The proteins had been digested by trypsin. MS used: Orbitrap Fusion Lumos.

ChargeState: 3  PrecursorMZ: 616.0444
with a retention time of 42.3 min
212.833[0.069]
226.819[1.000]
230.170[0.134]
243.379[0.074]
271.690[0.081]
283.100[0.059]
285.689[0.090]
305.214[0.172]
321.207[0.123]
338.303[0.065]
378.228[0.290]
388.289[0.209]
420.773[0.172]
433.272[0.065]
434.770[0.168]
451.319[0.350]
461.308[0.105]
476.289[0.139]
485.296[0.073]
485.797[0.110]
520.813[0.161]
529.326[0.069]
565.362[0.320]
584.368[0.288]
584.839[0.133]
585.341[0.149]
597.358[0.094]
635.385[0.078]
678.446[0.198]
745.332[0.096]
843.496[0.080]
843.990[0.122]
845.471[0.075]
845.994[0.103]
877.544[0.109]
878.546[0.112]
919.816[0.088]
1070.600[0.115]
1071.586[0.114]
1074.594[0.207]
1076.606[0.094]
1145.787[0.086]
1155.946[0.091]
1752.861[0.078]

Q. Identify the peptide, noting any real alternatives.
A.
1) HK[TMTpro]ANLTAQINK[TMTpro] (0.99)

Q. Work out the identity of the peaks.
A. 285.689 b2^2 | 305.214 intact tag | 321.207 b3^2 | 378.228 b4^2 | 434.770 b5^2 | 451.319 y1 | 476.289 b6-H2O^2 | 485.296 b6^2 | 520.813 b7^2 | 565.362 y2 | 584.839 b8^2 | 585.341 b8^2 iso1 | 678.446 y3 | 877.544 y5 | 878.546 y5 iso1

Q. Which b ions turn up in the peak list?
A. b2, b3, b4, b5, b6, b7 and b8.

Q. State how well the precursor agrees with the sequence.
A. Theory gives m/z 616.0433; the error is then +1.7 ppm.

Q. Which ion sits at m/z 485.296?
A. At m/z 485.296 the ion is b6^2, which denotes the first 6 residues (HKANLT), charge 2+.